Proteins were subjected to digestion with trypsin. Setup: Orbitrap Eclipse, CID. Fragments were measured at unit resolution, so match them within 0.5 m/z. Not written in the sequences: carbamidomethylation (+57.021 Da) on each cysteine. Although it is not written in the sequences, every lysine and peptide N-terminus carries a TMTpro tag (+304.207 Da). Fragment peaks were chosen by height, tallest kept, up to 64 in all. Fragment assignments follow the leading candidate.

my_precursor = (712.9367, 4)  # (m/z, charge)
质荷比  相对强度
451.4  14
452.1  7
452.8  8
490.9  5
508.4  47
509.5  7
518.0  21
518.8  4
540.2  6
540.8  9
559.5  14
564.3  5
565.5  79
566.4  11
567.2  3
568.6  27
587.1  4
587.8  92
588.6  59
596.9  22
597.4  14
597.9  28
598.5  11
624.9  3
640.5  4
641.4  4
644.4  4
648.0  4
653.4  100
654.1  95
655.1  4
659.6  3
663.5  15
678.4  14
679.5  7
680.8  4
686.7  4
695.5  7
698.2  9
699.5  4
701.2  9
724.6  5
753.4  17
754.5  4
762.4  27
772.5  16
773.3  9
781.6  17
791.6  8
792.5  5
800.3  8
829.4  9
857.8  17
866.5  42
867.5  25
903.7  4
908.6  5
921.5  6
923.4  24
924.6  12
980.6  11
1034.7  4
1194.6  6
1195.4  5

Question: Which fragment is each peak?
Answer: 451.4 (y1), 508.4 (y2), 565.5 (y3), 678.4 (y4), 791.6 (y5), 772.5 (y13²⁺), 829.4 (y14²⁺), 921.5 (b6), 1034.7 (b7), 518.0 (b7²⁺), 701.2 (b11-H2O²⁺), 568.6 (y9²⁺ or b8²⁺), 857.8 (y15²⁺ or b14²⁺), 509.5 (y2 M+1), 566.4 (y3 M+1), 679.5 (y4 M+1), 792.5 (y5 M+1)

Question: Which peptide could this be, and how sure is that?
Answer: TTTLSILTGLLPPTSGTVLIGGK, 99%

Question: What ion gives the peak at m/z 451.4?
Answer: m/z 451.4 represents y1, namely the last residue (K), charge 1+.

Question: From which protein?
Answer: Retinal-specific phospholipid-transporting ATPase ABCA4 (Abca4, O35600), residues 970 to 992.

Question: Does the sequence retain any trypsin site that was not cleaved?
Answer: No missed cleavages.

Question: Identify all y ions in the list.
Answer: y1, y2, y3, y4, y5, y13 and y14.